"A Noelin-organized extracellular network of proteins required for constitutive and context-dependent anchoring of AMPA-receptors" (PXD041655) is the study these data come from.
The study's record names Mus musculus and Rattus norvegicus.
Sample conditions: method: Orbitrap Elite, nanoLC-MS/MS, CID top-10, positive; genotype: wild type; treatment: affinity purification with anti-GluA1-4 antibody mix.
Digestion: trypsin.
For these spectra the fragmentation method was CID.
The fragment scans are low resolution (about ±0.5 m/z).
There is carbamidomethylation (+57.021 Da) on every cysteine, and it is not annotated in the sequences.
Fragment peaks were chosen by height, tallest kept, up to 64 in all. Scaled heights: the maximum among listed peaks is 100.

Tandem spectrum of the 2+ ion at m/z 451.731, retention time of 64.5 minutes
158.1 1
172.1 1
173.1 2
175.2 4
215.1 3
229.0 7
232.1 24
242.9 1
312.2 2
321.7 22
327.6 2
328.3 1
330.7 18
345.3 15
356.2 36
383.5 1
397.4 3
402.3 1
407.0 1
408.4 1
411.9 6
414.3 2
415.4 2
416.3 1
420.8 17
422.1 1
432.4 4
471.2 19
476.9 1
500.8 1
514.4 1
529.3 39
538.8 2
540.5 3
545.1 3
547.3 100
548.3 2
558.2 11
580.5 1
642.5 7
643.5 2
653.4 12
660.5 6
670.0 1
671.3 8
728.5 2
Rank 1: [Formyl]-TLEEGLGR (fairly high); or T[Formyl]LEEGLGR (very low)
These differ only in where the modification sits.
Elemental formula: C37H63N11O15 | Share of listed intensity explained: 32% | Taxon: Mus musculus
Ions assigned (first sequence): y2 (232.1); y6-H2O^2+ (321.7); y6^2+ (330.7); y3 (345.3); b6-H2O (653.4); b5 (558.2); b6 (671.3); y6-H2O (642.5); y6 (660.5); y1 (175.2); b7 (728.5); y6-H2O isotope (643.5)